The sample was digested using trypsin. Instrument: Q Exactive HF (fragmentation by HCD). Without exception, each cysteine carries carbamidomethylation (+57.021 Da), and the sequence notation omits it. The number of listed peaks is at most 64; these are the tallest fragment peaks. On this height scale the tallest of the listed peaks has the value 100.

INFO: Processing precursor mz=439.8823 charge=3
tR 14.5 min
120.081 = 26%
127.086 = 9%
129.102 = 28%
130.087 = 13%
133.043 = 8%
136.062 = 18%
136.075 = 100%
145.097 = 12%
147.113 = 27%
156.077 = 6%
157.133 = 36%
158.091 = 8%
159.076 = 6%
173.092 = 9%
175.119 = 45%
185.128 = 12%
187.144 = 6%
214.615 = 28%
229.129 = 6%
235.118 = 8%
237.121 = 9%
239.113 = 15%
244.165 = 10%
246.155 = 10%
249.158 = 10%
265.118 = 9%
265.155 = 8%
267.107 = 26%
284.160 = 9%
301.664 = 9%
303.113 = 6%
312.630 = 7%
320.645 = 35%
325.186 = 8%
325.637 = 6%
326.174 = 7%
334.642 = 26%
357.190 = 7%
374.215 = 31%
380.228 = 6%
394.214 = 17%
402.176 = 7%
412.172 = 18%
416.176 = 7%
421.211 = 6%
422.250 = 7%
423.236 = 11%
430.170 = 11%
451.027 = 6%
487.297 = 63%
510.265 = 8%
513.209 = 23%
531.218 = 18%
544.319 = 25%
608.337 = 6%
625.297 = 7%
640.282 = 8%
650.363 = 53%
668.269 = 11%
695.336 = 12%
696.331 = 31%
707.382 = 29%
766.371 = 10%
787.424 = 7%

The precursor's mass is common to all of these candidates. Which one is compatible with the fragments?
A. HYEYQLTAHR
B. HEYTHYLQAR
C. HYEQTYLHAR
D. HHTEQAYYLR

B fits best. b and y ions with a match: 2 for A, 13 for B, 3 for C and 1 for D.

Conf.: 99%
Annotated peaks:
mz,ion
175.119,y1
246.155,y2
374.215,y3
487.297,y4
650.363,y5
787.424,y6
394.214,y6++
267.107,b2
430.170,b3
531.218,b4
668.269,b5
334.642,b5++
416.176,b6++
158.091,y1-NH3
229.129,y2-NH3
357.190,y3-NH3
513.209,b4-H2O
325.637,b5-H2O++
239.113,a2
402.176,a3
640.282,a5
237.121,int(YT-CO)
265.118,int(YT)
136.075,imm. Y